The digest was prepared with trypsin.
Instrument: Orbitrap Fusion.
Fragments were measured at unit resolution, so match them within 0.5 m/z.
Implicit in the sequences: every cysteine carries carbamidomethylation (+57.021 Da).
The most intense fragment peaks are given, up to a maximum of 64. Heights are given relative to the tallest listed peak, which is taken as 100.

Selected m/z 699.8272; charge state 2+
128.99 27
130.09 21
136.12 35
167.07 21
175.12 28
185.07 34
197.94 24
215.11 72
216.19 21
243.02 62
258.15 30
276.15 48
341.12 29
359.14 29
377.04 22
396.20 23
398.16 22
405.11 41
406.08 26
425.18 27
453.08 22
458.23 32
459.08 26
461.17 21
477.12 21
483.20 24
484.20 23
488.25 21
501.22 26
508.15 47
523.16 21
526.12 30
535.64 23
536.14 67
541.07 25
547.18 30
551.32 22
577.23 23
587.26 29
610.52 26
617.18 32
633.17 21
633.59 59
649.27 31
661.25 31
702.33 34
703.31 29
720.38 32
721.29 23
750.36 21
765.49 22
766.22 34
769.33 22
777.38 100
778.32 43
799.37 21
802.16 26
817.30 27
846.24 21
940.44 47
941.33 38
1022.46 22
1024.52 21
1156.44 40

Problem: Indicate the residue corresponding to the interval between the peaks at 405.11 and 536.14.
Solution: Gap 131.03: methionine (M), residue mass 131.04.

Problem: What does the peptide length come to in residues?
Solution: It has 12 residues.

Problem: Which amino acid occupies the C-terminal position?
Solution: Lysine, K.

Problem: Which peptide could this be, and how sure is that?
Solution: LEDTYGAIMEEK (almost certain)

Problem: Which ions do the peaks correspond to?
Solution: 128.99 = y1-H2O | 136.12 = Imm-Y | 215.11 = a2 | 243.02 = b2 | 276.15 = y2 | 405.11 = y3 | 536.14 = y4 | 649.27 = y5 | 661.25 = b6-H2O | 720.38 = y6 | 750.36 = b7 | 777.38 = y7 | 778.32 = y7 iso1 | 940.44 = y8 | 1156.44 = y10